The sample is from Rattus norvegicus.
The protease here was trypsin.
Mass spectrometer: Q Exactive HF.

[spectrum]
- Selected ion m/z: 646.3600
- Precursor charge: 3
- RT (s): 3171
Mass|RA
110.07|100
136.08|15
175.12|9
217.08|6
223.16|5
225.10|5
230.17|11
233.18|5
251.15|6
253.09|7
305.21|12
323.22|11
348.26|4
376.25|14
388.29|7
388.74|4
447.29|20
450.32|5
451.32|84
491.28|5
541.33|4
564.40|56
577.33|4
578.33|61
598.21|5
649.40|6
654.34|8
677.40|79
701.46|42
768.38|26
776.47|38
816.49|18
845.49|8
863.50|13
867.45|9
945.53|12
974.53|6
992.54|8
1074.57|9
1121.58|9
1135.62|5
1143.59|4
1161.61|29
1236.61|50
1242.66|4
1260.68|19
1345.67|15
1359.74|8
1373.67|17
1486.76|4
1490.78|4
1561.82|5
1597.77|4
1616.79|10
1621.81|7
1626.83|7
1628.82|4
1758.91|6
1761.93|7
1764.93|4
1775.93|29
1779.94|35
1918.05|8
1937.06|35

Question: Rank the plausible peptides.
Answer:
- [+304.2071]-AAMVVSEEDHLK[+304.2071] - confident

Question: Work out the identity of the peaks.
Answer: imm. H at 110.07; internal SE at 217.08; internal HL-CO at 223.16; internal DH-CO at 225.10; internal HL at 251.15; internal DH at 253.09; tag ion at 305.21; a1 at 348.26; b1 at 376.25; b2 at 447.29; y1 at 451.32; y2 at 564.40; b3 at 578.33; a4 at 649.40; b4 at 677.40; y3 at 701.46; b5 at 776.47; y4 at 816.49; b6-H2O at 845.49; b6 at 863.50; y5 at 945.53; b7-H2O at 974.53; b7 at 992.54; y6 at 1074.57; b8 at 1121.58; y7-H2O at 1143.59; y7 at 1161.61; b9 at 1236.61; y8-H2O at 1242.66; y8 at 1260.68; a10 at 1345.67; y9 at 1359.74; b10 at 1373.67; b11 at 1486.76; y10 at 1490.78; y11 at 1561.82; p at 1937.06

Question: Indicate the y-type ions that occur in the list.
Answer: y1, y2, y3, y4, y5, y6, y7, y8, y9, y10 and y11.

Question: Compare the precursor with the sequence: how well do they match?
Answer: m/z calculated: 646.3601. Resulting error: -0.2 ppm.

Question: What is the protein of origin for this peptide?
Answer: Ryanodine receptor 2 (Ryr2, B0LPN4), residues 3322 to 3333.

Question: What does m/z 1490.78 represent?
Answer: m/z: 1490.78 | Ion: y10 | Description: the last 10 residues (MVVSEEDHLK), charge 1+